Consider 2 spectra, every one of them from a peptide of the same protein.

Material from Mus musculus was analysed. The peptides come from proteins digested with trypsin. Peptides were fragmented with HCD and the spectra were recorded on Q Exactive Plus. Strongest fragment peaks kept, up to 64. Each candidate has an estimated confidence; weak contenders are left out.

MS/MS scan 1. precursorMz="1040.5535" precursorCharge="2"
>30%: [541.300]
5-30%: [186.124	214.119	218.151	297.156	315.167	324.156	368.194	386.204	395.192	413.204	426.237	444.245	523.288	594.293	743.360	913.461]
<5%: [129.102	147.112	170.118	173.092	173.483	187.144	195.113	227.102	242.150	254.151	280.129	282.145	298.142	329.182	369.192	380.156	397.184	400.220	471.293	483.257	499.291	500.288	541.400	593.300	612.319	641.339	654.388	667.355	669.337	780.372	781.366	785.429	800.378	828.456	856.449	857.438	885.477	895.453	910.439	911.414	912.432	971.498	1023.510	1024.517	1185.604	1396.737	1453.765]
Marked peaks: y1+ (147.112), y2+ (218.151), y4+ (444.245), y5+ (541.300), y6+ (654.388), y7+ (785.429), y8+ (971.498), y12+ (1396.737), y13+ (1453.765), b2+ (214.119), b3+ (315.167), b4+ (386.204), b5+ (499.291), b10+ (895.453), y1-H2O+ (129.102), y3-H2O+ (329.182), y4-H2O+ (426.237), y5-H2O+ (523.288), y11-H2O++ (641.339), b3-H2O+ (297.156), b3-NH3+ (298.142), b4-H2O+ (368.194), a2+ (186.124), a5+ (471.293), int(TA) (173.092), int(PP) (195.113), int(PE) (227.102), int(IQ) (242.150), int(PPE) (324.156), int(PPEA) (395.192), int(PGGK[hydroxyisobutyryl]W) (612.319), int(PGGK[hydroxyisobutyryl]WM) (743.360)
First choice: NVTAIQGPGGK[hydroxyisobutyryl]WMIPPEAK (0.90)

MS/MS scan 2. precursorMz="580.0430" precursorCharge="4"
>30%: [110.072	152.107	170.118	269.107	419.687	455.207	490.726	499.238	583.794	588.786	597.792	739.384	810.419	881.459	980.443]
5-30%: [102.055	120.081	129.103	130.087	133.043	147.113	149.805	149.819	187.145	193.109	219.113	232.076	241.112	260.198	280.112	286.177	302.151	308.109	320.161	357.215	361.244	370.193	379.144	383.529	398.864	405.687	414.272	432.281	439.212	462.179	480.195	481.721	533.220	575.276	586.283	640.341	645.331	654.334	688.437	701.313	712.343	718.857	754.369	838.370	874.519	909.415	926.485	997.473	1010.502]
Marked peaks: y1+ (147.113), y2+ (260.198), y3+ (361.244), y4+ (432.281), y6+ (739.384), y6++ (370.193), y7+ (810.419), y8+ (881.459), y9+ (1010.502), b2+ (269.107), b4+ (439.212), b5+ (586.283), b6+ (701.313), b7+ (838.370), b7++ (419.687), b8+ (909.415), b8++ (455.207), b9+ (980.443), b9++ (490.726), b10++ (597.792), b10+++ (398.864), b11++ (654.334), b12++ (718.857), b13++ (754.369), y1-H2O+ (129.103), y1-NH3+ (130.087), y4-H2O+ (414.272), b9-H2O++ (481.721), b10-H2O++ (588.786), b11-H2O++ (645.331), a2+ (241.112), int(FA) (219.113), int(AC[Carbamidomethyl]) (232.076), int(C[Carbamidomethyl]F-CO) (280.112), int(AK[hydroxyisobutyryl]) (286.177), int(FAT-H2O) (302.151), int(C[Carbamidomethyl]F) (308.109), int(FAT) (320.161), int(AAK[hydroxyisobutyryl]) (357.215), int(AC[Carbamidomethyl]F) (379.144), int(C[Carbamidomethyl]FAT) (480.195), E immonium (102.055), H immonium (110.072), F immonium (120.081), C(cam) immonium (133.043)
First choice: HMGLFDHAAK[hydroxyisobutyryl]IEAAC[Carbamidomethyl]FATIK (0.90)

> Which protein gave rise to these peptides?
Isocitrate dehydrogenase [NAD] subunit alpha, mitochondrial (Idh3a, Q9D6R2).

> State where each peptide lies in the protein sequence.
NVTAIQGPGGKWMIPPEAK (67-85), HMGLFDHAAKIEAACFATIK (317-336).

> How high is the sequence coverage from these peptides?
Residues covered: 39; residues in the protein: 366; coverage: 11%.